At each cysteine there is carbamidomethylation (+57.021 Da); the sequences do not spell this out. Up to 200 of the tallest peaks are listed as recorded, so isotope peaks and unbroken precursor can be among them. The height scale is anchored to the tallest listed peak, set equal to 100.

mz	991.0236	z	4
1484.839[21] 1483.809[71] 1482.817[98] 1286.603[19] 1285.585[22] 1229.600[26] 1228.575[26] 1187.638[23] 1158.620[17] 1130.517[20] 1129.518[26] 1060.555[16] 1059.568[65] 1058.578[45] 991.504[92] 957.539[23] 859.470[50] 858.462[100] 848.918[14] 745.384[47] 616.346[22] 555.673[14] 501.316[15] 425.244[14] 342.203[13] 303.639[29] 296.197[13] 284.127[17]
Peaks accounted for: int(GPE) at 284.127; int(PVV) at 296.197; int(IVE) at 342.203; y4 at 501.316; y5 at 616.346; y6 at 745.384; y7 at 858.462; y7 isotope at 859.470; y8 at 957.539; y9 at 1058.578; b10 at 1129.518; b10 isotope at 1130.517; y10 at 1187.638; b11 at 1228.575; b12 at 1285.585; y13 at 1482.817; y13 isotope at 1483.809
Sequence: LASDHISFEEVGPELAIESIVELPVVETVIEDNLVR
How sure: 0.90
Error: +0.8 ppm
Matched intensity: 66%
Bonds covered: 11 of 35
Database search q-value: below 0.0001

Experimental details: Source species: Streptococcus mutans serotype C. Recorded for this sample: material: cytoplasmic membrane; medium: Terleckyj defined medium; genotype: sfp deletion. Enzyme: trypsin. Acquisition instrument: Q Exactive HF.